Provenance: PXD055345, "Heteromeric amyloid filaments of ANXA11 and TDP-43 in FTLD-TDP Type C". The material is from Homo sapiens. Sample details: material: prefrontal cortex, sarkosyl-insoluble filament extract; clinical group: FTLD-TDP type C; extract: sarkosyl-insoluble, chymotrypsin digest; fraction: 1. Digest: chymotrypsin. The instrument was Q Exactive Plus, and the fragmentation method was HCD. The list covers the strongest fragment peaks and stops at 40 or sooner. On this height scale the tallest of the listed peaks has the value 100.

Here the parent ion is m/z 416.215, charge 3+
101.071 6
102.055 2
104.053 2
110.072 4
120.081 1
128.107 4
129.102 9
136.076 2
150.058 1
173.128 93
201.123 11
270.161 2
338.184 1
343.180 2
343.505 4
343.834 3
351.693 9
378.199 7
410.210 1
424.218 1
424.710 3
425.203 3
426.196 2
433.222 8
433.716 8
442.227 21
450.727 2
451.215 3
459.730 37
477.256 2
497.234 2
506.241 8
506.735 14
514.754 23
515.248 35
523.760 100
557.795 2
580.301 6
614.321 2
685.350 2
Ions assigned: 338.184: y2 +RY, 351.693: y5 2+ +AHR, 459.730: y7 2+ +SE, 523.760: y8 2+ +Q, 580.301: y9 2+ +L, 201.123: b2 +SL, 477.256: y3-NH3, 614.321: y4-NH3, 685.350: y5-NH3, 343.180: y5-NH3 2+, 450.727: y7-H2O 2+, 451.215: y7-NH3 2+, 514.754: y8-H2O 2+, 515.248: y8-NH3 2+, 173.128: a2, 410.210: parent-H2O 3+, 101.071: imm. Q, 102.055: imm. E, 110.072: imm. H, 136.076: imm. Y
Sequence: SLQSEAHRRY - 0.99
Modifications: none
Monoisotopic mass: 1245.6214 Da
Matched intensity: 76%
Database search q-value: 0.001
From protein: Fascin (FSCN1, Q16658)
Protein positions: 102-111
Species: Homo sapiens
Residues the ladder does not order: S4-E5, A6-R8, R9-Y10